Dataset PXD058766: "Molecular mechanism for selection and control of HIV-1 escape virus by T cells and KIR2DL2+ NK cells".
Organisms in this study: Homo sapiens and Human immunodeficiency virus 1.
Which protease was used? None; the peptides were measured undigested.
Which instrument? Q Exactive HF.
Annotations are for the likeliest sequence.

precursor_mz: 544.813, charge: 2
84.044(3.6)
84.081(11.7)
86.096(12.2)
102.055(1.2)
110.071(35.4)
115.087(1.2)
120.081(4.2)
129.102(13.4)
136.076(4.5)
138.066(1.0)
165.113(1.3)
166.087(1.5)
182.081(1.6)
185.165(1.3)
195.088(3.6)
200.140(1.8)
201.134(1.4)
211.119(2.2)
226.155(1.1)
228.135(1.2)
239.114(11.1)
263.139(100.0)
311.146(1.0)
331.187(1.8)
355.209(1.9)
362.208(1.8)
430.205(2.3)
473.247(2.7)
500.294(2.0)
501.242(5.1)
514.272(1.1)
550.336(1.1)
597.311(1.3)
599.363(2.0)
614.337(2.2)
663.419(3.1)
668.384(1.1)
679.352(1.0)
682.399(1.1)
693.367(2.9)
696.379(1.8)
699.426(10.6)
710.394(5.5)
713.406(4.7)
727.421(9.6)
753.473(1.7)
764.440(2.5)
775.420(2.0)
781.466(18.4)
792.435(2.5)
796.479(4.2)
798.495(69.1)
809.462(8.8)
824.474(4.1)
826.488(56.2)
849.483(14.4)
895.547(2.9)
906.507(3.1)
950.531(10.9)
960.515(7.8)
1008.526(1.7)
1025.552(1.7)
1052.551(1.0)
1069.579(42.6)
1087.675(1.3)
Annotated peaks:
263.139 → y2
798.495 → a7
826.488 → b7
86.096 → imm. L/I
84.081 → imm. K-NH3
809.462 → b7-NH3
713.406 → b6
120.081 → imm. F
906.507 → b8-NH3
614.337 → b5
500.294 → b4
696.379 → b6-NH3
166.087 → y1
597.311 → b5-NH3
Match: KNRTNVLPF
Estimated probability: 60%
Not ruled out: RSKQNLVPF 30%
More than one sequence is compatible with the scan.
Likely interfering peptide: HTGELVRIY, 2+, precursor 544.30. Ions: y1 182.081, b2 239.114, y4 550.336, y5 663.419, y7 849.483, y8 950.531